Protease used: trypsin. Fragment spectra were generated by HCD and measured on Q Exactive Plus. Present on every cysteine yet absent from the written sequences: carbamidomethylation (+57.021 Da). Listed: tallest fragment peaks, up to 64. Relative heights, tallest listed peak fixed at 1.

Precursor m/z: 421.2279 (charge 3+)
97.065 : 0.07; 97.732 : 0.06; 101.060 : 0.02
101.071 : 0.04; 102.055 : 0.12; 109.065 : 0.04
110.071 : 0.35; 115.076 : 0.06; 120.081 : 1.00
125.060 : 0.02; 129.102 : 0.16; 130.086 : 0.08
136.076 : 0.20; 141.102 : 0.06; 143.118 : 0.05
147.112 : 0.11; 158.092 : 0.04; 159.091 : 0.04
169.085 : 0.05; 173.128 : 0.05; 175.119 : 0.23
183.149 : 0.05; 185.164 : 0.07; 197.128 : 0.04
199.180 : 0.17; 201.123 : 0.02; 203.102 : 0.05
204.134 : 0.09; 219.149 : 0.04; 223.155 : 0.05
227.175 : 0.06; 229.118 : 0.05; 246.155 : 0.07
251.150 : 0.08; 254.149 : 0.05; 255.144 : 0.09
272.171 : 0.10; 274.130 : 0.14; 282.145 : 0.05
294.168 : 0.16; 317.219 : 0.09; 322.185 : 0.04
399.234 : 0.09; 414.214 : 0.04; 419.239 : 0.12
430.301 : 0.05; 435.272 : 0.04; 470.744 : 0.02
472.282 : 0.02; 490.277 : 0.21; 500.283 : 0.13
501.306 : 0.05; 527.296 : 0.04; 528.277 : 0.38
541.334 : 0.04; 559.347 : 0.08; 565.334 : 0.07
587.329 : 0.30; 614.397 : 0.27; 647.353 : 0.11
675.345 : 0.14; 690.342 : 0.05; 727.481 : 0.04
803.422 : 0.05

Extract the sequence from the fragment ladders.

Neutral mass 1260.662 Da (precursor m/z 421.2279, 3+).

y ions in order from the C-terminus, measured from water plus a proton (19.018):
y1 175.119: +156.101 = R
y2 272.171: +97.052 = P
y3 419.239: +147.068 = F
y4 490.277: +71.038 = A
y5 587.329: +97.052 = P
From the final y ion to the whole peptide (MH+): 674.34 = a stretch that the mass alone does not identify

For the b series, read from the N-terminus and start from a proton (1.007):
b ion 399.234: +398.227 = a stretch that the mass alone does not identify
b ion 528.277: +129.043 = E
b ion 675.345: +147.068 = F

Putting the steps together: [398.227]EFPAFPR. This is not a full sequence.

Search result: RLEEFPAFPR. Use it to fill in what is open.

RLE accounts for the 398.227 gap (calc. 398.228).
Its calculated mass is 1260.662 Da, and the precursor gives 1260.662.

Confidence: 0.99
Annotated peaks: 175.119 y(1), 272.171 y(2), 419.239 y(3), 490.277 y(4), 587.329 y(5), 294.168 y(5)++, 399.234 b(3), 528.277 b(4), 675.345 b(5), 158.092 y(1)-NH3, 255.144 y(2)-NH3, 500.283 a(4), 647.353 a(5), 102.055 immonium E, 120.081 immonium F